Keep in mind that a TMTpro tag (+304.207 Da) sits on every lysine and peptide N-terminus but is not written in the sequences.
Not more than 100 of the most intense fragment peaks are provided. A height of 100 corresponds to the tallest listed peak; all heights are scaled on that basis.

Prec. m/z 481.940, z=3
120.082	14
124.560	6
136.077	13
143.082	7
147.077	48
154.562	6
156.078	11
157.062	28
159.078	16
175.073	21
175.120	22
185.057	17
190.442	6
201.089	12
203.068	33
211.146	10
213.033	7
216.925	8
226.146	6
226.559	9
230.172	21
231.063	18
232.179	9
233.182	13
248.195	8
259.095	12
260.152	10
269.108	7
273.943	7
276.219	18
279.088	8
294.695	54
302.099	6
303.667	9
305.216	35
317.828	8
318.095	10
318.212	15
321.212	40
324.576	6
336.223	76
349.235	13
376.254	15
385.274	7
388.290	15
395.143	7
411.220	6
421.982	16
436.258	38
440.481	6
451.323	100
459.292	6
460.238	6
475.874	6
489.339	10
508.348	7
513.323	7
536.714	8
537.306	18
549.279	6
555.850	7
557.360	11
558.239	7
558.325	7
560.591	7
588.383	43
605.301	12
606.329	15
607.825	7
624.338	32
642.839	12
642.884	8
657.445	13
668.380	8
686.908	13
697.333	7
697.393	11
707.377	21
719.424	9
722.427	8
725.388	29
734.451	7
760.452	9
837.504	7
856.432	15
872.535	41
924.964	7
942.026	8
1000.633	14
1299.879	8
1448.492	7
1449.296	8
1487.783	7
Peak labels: 451.323 (y1 +K), 588.383 (y2 +H), 294.695 (y2++), 719.424 (y3 +M), 436.258 (b1 +M), 537.306 (b2 +T), 624.338 (b3 +S), 725.388 (b4 +T), 856.432 (b5 +M), 606.329 (b3-H2O), 707.377 (b4-H2O), 697.393 (a4), 305.216 (intact tag)
Leading candidate: MTSTMHK
Est. probability: 98%
PTMs: only the fixed ones
Elemental formula: C49[13C]14H108N12[15N]4O17S2
Calculated mass: 1442.7871 Da
Species: Mus musculus

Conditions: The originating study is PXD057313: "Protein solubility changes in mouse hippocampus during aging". Source species: Mus musculus. Experimental condition: run type: fraction series; material: hippocampus; fraction: 7. Proteolysis was carried out with trypsin. Setup: Orbitrap Exploris 480, HCD.